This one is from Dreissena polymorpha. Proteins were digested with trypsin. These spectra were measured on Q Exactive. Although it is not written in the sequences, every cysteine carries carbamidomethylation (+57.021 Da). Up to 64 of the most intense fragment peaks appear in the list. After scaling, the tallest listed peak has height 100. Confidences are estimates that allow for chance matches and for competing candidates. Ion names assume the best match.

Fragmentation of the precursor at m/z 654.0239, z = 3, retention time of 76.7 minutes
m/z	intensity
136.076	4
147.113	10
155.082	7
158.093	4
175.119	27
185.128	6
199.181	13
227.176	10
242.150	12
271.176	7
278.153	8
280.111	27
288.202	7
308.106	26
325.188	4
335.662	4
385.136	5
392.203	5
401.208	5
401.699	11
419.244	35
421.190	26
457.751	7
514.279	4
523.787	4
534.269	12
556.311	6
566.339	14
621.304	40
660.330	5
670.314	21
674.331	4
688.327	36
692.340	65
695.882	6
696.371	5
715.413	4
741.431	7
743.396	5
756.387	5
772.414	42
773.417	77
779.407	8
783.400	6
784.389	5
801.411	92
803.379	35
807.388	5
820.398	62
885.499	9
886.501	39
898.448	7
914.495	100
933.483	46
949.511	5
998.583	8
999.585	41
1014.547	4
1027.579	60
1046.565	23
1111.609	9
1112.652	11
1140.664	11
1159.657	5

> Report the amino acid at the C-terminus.
That is arginine (R).

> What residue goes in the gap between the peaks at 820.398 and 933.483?
For a gap of 113.085, the match is leucine or isoleucine (L/I), with residue mass 113.084.

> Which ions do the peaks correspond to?
  158.093 y1-NH3+
  175.119 y1+
  199.181 internal-IL-CO
  227.176 internal-IL
  242.150 internal-LQ
  271.176 y2-NH3+
  288.202 y2+
  335.662 b6-H2O++
  392.203 b7-H2O++
  401.208 b7++
  401.699 y7-H2O++
  419.244 y3+
  457.751 b8++
  523.787 y9++
  534.269 y4+
  621.304 y5+
  660.330 a6+
  670.314 b6-H2O+
  674.331 y6-H2O+
  688.327 b6+
  692.340 y6+
  773.417 a7+
  783.400 b7-H2O+
  784.389 b7-NH3+
  801.411 b7+
  803.379 y7-NH3+
  820.398 y7+
  886.501 a8+
  914.495 b8+
  933.483 y8+
  999.585 a9+
  1027.579 b9+
  1046.565 y9+
  1140.664 b10+
  1159.657 y10+

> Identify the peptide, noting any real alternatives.
RVEESSILLLQASDMLR - secure

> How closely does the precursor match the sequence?
Since the calculated m/z is 654.0226, the error works out to +2.0 ppm.

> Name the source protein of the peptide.
Vinculin (DPMN_012852, A0A9D4N7T8), residues 60 to 76.

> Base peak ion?
m/z 914.495 is due to b8+, that is, the first 8 residues (RVEESSIL), charge 1+.

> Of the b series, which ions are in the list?
b6, b7, b8, b9 and b10.